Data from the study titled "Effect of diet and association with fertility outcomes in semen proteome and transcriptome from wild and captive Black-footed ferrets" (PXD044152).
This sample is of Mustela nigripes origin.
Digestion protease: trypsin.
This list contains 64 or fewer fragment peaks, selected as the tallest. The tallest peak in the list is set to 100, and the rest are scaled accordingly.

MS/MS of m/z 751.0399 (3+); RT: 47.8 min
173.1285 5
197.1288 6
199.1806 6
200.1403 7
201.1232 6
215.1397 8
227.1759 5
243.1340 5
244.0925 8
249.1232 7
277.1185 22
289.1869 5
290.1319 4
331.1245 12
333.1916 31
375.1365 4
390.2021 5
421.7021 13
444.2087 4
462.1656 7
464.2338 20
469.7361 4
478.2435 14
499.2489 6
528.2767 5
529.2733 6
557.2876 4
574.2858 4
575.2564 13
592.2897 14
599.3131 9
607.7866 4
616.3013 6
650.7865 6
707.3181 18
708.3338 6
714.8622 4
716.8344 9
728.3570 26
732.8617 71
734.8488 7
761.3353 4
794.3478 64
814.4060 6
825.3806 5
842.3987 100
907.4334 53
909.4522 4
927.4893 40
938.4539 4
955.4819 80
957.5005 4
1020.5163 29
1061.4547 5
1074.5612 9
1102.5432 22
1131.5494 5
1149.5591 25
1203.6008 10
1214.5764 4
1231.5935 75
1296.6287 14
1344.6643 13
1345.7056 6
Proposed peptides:
* LREEAENLFEILSDQMWK [secure, 99%]
Mods: none
Elemental formula: C100H155N25O32S
Theoretical neutral mass: 2250.0991 Da
Error: -0.5 ppm
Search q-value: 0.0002
Source protein: Tektin (TEKT5, M3YT93)
Order not shown by the fragments: L1-E4, W17-K18
Fragment matches: 173.1285 int LS-28; 199.1806 int IL-28; 201.1232 int LS; 215.1397 int EI-28; 227.1759 int IL; 243.1340 int EI; 244.0925 int EN; 249.1232 int FE-28; 277.1185 int FE; 331.1245 int SDQ; 333.1916 y2; 390.2021 int LFE; 421.7021 b7^2; 444.2087 int LSDQ; 462.1656 int SDQM; 464.2338 y3; 469.7361 b8-17^2; 478.2435 b8^2; 528.2767 b4; 592.2897 y4; 599.3131 b5; 607.7866 b10-17^2; 616.3013 b10^2; 707.3181 y5; 728.3570 b6; 794.3478 y6; 814.4060 a7; 842.3987 b7; 907.4334 y7; 927.4893 a8; 938.4539 b8-17; 955.4819 b8; 1020.5163 y8; 1074.5612 a9; 1102.5432 b9; 1131.5494 y9-18; 1149.5591 y9; 1203.6008 a10; 1214.5764 b10-17; 1231.5935 b10; 1296.6287 y10